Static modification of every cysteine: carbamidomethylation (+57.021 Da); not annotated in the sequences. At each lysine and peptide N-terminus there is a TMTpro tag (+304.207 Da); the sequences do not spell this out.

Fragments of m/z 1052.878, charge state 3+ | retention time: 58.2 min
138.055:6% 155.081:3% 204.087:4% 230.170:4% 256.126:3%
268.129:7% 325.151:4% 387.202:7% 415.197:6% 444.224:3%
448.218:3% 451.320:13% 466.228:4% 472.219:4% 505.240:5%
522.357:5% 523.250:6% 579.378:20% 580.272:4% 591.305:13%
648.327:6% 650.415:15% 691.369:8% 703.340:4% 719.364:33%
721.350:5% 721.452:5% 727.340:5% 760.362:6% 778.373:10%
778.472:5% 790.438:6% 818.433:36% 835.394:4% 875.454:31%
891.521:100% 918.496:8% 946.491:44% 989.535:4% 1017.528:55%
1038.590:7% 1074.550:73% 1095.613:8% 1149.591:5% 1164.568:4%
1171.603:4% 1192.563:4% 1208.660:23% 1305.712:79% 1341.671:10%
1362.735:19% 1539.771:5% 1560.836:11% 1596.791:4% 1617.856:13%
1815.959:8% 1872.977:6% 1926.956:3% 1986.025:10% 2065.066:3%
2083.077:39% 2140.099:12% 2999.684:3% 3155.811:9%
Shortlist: {"GNDGAVGAAGPP(ox)GPTGPTGPP(ox)GFP(ox)GAAGAK": 0.90}
PTMs: oxidation on P12, oxidation on P21 and oxidation on P24 | Elemental formula: C125[13C]14H216N34[15N]4O45 | Explained intensity: 88% | Bond coverage: 25 of 29 | Neutral mass: 3155.612 Da | Residues whose order the peaks leave open: G1-D3, P14-T15, P17-T18
Annotation: 891.52 y7, 1305.71 y11, 1074.55 b10, 1017.53 b9, 946.49 b8, 2083.08 y20, 818.43 b6, 719.36 b5, 875.45 b7, 1208.66 y10, 579.38 y3, 1362.74 y12, 650.42 y4, 591.31 b3, 451.32 y1, 1617.86 y15, 2140.10 y21, 1560.84 y14, 1986.03 y19, 1341.67 b13, 1095.61 y9, 1815.96 y17, 691.37 a5, 918.50 a8, 1038.59 y8, 268.13 internal-GPP(ox), 1872.98 y18, 415.20 internal-PP(ox)GF, 523.25 internal-PP(ox)GPTG, 648.33 b4, 790.44 a6, 522.36 y2, 778.47 y6, 721.45 y5, 1539.77 b15, 1171.60 b11, 466.23 internal-PP(ox)GPT, 1596.79 b16, 989.54 a9, 325.15 internal-GPP(ox)G, 155.08 internal-GP, 2065.07 y20-18

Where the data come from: Source organism: Rattus norvegicus. Recorded for this sample: material: hippocampus; time: young adult (8 weeks old at start); tmt mix: ethanol gavage and water gavage rats; fraction: 23. Enzyme: trypsin. Tandem mass spectra were obtained on Q Exactive HF.